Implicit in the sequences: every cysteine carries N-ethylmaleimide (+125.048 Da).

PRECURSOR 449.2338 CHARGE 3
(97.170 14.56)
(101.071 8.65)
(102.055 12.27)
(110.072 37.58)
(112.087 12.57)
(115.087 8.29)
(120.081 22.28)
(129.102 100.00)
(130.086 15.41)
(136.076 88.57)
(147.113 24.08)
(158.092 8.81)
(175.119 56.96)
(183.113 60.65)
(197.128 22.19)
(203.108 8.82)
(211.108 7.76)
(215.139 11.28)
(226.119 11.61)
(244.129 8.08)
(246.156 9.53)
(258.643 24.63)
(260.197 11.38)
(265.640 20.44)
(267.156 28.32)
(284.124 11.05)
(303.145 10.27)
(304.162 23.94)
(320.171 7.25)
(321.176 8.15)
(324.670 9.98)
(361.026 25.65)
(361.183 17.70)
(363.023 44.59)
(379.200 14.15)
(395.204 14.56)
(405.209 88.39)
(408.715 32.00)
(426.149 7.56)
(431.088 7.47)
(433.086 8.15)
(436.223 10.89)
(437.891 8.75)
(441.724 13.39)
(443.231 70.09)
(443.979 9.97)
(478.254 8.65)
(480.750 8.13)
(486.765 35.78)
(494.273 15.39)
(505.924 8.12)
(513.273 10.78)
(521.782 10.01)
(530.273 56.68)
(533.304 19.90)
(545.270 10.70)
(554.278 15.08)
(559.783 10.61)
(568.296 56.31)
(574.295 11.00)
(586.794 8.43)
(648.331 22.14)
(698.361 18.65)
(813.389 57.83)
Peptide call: [Gln->pyro-Glu]-QVYRPADKTER
Match probability: 99%
PTMs: cyclisation to pyroglutamate on the N-terminus; Chemical formula: C58H92N18O19; Precursor error: +0.7 ppm; Share of listed intensity explained: 61%; Protein: SAXO downstream of blistered (Sdb, A1Z9M5); Species: Drosophila melanogaster; Observed mass: 1344.680 Da; Order not shown by the fragments: Q1-V2, P5-A6
Peak assignments:
(97.170 14.56) (?)
(101.071 8.65) (immonium Q)
(102.055 12.27) (immonium E)
(110.072 37.58) (?)
(112.087 12.57) (immonium R-NH3)
(115.087 8.29) (?)
(120.081 22.28) (?)
(129.102 100.00) (?)
(130.086 15.41) (?)
(136.076 88.57) (immonium Y)
(147.113 24.08) (?)
(158.092 8.81) (y1-NH3+)
(175.119 56.96) (y1+)
(183.113 60.65) (a2+)
(197.128 22.19) (?)
(203.108 8.82) (y3++)
(211.108 7.76) (b2+)
(215.139 11.28) (?)
(226.119 11.61) (?)
(244.129 8.08) (int. DK)
(246.156 9.53) (?)
(258.643 24.63) (y4-NH3++)
(260.197 11.38) (?)
(265.640 20.44) (b4++)
(267.156 28.32) (y4++)
(284.124 11.05) (int. PAD)
(303.145 10.27) (?)
(304.162 23.94) (y2+)
(320.171 7.25) (int. YR)
(321.176 8.15) (?)
(324.670 9.98) (y5++)
(361.026 25.65) (?)
(361.183 17.70) (?)
(363.023 44.59) (?)
(379.200 14.15) (y9+++)
(395.204 14.56) (?)
(405.209 88.39) (y3+)
(408.715 32.00) (y7++)
(426.149 7.56) (?)
(431.088 7.47) (?)
(433.086 8.15) (?)
(436.223 10.89) (?)
(437.891 8.75) (?)
(441.724 13.39) (?)
(443.231 70.09) (prec-H2O+++)
(443.979 9.97) (?)
(478.254 8.65) (y8-NH3++)
(480.750 8.13) (?)
(486.765 35.78) (y8++)
(494.273 15.39) (?)
(505.924 8.12) (?)
(513.273 10.78) (?)
(521.782 10.01) (?)
(530.273 56.68) (b4+)
(533.304 19.90) (y4+)
(545.270 10.70) (?)
(554.278 15.08) (?)
(559.783 10.61) (y9-NH3++)
(568.296 56.31) (y9++)
(574.295 11.00) (?)
(586.794 8.43) (?)
(648.331 22.14) (y5+)
(698.361 18.65) (b6+)
(813.389 57.83) (b7+)
Apparently also in the isolation window: HGSLVM[Oxidation]QNVGER (3+, m/z 448.22): 361.183 = y3+; 395.204 = b4+; 494.273 = b5+; 574.295 = y5+

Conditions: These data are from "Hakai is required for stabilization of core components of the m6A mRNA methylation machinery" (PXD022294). The biological material was derived from Drosophila melanogaster. Recorded for this sample: strain: S2R+; material: cells; genotype: control knockdown (lacZ dsRNA). Digestion enzyme: trypsin. Instrument = Q Exactive Plus; fragmentation = HCD.